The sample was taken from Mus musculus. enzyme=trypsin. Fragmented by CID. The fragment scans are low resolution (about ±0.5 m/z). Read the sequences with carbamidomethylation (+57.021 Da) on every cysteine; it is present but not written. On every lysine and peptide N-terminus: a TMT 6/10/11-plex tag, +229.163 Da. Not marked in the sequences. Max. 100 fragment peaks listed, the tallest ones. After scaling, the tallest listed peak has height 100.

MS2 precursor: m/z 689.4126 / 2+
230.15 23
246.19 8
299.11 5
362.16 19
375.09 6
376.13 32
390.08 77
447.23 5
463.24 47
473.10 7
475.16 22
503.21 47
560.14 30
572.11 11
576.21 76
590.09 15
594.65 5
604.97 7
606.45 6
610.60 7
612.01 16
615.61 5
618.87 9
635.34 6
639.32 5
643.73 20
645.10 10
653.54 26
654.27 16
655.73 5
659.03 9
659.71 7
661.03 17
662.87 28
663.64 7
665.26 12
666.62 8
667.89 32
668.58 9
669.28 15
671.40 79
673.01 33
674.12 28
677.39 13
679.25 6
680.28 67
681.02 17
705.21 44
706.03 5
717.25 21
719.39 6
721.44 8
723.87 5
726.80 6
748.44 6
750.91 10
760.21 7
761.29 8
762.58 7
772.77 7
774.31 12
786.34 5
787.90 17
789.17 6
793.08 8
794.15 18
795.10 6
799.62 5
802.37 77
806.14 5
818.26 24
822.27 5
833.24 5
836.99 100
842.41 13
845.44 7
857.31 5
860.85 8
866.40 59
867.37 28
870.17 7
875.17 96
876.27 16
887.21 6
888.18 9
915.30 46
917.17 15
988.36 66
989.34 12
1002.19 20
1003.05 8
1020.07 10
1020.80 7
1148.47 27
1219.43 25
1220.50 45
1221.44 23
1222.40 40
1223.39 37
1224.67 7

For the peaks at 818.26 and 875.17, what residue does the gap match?
Spacing 56.91 -> glycine (G), residue mass 57.02.

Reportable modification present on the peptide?
No reportable modification.

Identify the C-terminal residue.
Lysine, K.

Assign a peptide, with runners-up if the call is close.
1) CIGLELSK	99%

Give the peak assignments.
[(376.13, "y1"), (463.24, "y2"), (576.21, "y3"), (705.21, "y4"), (818.26, "y5"), (875.17, "y6"), (988.36, "y7"), (390.08, "b1"), (503.21, "b2"), (560.14, "b3"), (673.01, "b4"), (802.37, "b5"), (915.30, "b6"), (1002.19, "b7"), (857.31, "y6-H2O"), (362.16, "a1"), (475.16, "a2"), (680.28, "p-H2O^2"), (706.03, "y4 13C"), (876.27, "y6 13C"), (989.34, "y7 13C"), (1003.05, "b7 13C")]